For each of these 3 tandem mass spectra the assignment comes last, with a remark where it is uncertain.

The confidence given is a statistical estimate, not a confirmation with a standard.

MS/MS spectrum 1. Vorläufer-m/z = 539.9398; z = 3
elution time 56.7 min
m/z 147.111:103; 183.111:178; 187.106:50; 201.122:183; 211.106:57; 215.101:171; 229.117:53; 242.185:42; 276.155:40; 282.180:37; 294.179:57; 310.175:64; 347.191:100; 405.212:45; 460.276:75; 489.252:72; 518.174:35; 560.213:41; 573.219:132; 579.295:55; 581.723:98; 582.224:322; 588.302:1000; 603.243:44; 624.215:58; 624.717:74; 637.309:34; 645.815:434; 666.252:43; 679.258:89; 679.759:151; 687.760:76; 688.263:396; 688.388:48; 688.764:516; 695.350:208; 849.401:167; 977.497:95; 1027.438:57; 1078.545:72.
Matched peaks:
  147.111 y1
  276.155 y2
  347.191 y3
  460.276 y4
  688.388 y6
  849.401 y7
  977.497 y8
  489.252 y8(2+)
  1078.545 y9
  588.302 y10(2+)
  645.815 y11(2+)
  695.350 y12(2+)
  229.117 b2
  579.295 y10-18(2+)
  211.106 b2-18
  310.175 b3-18
  1027.438 b9-18
  201.122 a2
  187.106 int. VD-28
  215.101 int. VD
  603.243 int. PTKC[+58.0055]N[+0.9840]
Peptide matches:
1) EVVDPTKC[+58.0055]N[+0.9840]LLAEK [0.98]
Molecular formula: C69H116N16O26S
Taxon: Bos taurus
Measured neutral mass: 1616.798 Da
Stretches of unproven order: E1-V2, N9-L10

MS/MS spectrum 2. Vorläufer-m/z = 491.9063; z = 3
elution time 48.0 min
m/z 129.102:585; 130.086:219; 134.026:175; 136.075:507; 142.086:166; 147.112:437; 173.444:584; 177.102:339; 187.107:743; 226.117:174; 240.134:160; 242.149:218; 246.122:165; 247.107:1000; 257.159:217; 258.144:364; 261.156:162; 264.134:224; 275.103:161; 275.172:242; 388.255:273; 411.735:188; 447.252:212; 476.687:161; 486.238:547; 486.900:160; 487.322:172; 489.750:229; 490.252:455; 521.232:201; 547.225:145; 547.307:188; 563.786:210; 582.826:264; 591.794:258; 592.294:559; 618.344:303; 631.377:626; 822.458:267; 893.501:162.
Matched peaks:
  147.112 y1
  275.172 y2
  388.255 y3
  487.322 y4
  631.377 y6
  489.750 y8(2+)
  591.794 y10(2+)
  129.102 y1-18
  130.086 y1-17
  257.159 y2-18
  258.144 y2-17
  275.103 b2-17
  264.134 a2
  136.075 imm(Y)
Peptide matches:
1) QYGFC[+58.0055]K[+58.0055]GSVIQK [0.75]
Measured neutral mass: 1472.697 Da

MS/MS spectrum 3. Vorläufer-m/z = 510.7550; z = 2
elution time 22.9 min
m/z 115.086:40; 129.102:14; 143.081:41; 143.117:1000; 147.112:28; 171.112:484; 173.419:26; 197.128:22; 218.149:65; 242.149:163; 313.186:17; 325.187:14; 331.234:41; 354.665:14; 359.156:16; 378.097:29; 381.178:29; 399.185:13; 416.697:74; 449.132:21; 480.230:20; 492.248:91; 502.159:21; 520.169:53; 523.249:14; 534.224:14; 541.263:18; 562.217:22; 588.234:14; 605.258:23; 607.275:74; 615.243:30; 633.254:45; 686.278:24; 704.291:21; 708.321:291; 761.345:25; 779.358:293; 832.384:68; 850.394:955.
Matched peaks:
  147.112 y1
  218.149 y2
  331.234 y3
  492.248 y4
  607.275 y5
  708.321 y6
  354.665 y6(2+)
  779.358 y7
  850.394 y8
  171.112 b2
  242.149 b3
  313.186 b4
  129.102 y1-18
  761.345 y7-18
  381.178 y7-18(2+)
  832.384 y8-18
  416.697 y8-18(2+)
  143.117 a2
  115.086 int. AA-28
  143.081 int. AA
  359.156 int. AATD
  378.097 int. TDC[+58.0055]
  449.132 int. ATDC[+58.0055]
Peptide matches:
1) AVAATDC[+58.0055]IAK [0.99]
Molecular formula: C42H73N11O16S
Taxon: Bos taurus
Measured neutral mass: 1019.495 Da
Stretches of unproven order: A1-V2

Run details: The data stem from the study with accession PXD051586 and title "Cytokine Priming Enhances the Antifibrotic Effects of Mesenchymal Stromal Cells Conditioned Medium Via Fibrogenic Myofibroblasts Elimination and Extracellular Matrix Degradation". Species of origin: Homo sapiens. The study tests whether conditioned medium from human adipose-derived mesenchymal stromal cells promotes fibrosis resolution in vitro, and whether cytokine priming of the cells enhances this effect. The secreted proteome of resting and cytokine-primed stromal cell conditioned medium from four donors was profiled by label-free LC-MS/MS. The digest was prepared with trypsin. Which instrument? Orbitrap Fusion.